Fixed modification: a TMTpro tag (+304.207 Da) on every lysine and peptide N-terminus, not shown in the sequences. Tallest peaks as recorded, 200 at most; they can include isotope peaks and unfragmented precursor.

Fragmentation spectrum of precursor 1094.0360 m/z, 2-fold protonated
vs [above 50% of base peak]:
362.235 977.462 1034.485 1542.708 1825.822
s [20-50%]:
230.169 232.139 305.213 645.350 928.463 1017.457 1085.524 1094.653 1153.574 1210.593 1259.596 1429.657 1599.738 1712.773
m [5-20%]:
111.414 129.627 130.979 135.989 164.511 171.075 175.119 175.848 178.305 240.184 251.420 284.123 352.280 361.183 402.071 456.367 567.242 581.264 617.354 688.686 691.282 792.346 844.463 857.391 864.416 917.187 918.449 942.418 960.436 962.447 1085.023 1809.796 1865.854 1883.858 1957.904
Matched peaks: 175.119 y1 +R, 232.139 y2 +G, 361.183 y3 +E, 581.264 y5 +GY, 864.416 y8 +P(+15.99)GI, 977.462 y9 +P(+15.99), 1034.485 y10 +G, 1259.596 y12 +PQ, 1429.657 y14 +P(+15.99)G, 1542.708 y15 +P(+15.99), 1599.738 y16 +G, 1712.773 y17 +P(+15.99), 1825.822 y18 +P(+15.99), 362.235 b1 +G, 645.350 b4 +P(+15.99)P(+15.99)G, 928.463 b7 +P(+15.99)P(+15.99)G, 1153.574 b9 +PQ, 1210.593 b10 +G, 960.436 y9-17, 1017.457 y10-17, 617.354 a4, 1085.023 precursor-18^2, 1085.524 precursor-17^2, 171.075 int(P(+15.99)G), 284.123 int(P(+15.99)P(+15.99)G), 567.242 int(P(+15.99)P(+15.99)GP(+15.99)P(+15.99)G), 305.213 cleaved tag
Best hit: GP(+15.99)P(+15.99)GP(+15.99)P(+15.99)GPQGP(+15.99)P(+15.99)GIGYEGR, moderate

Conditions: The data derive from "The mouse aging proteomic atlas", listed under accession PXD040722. The sample was obtained from Mus musculus. Enzyme: trypsin. Instrument = Orbitrap Fusion Lumos.